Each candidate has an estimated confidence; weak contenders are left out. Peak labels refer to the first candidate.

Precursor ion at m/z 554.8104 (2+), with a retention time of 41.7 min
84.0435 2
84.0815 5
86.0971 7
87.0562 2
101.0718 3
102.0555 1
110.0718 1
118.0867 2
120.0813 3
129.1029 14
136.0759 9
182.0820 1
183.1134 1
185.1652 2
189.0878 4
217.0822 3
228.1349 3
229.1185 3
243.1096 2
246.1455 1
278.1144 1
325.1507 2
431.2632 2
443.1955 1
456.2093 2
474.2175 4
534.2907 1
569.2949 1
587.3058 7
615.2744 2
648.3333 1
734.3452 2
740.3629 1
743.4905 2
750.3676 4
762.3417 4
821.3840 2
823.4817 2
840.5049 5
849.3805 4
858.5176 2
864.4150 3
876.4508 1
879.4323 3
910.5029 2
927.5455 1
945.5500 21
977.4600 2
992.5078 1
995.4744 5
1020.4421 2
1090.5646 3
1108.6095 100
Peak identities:
m/z 182.08: y1
m/z 740.36: y6
m/z 840.50: b7
m/z 927.55: b8
m/z 879.43: y7-NH3
m/z 992.51: y8-NH3
m/z 823.48: b7-NH3
m/z 910.50: b8-NH3
m/z 185.17: a2
m/z 1108.61: precursor
m/z 86.10: immonium L/I
m/z 136.08: immonium Y
ID: VLRISRDSY 0.90
Chemical formula: C48H81N15O15; Calculated monoisotopic mass: 1107.6037 Da; Intensity explained: 50%; Bonds covered: 3 of 8; Taxon: Homo sapiens; Precursor neutral mass: 1107.606 Da; Residues the ladder does not order: V1-R3, I4-D7
Probable co-eluting peptide: SEKEIYNQV [z=2] - y1 118.09, b2 217.08, y2 246.15, b4 474.22, b5 587.31, b6 750.37, b7 864.42

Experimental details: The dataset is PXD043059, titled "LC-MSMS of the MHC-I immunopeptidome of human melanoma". The sample was obtained from Homo sapiens. Conditions of this sample: extract: MHC class I immunoprecipitated peptides. There was no protease digestion in this experiment. The peptides were measured on orbitrap.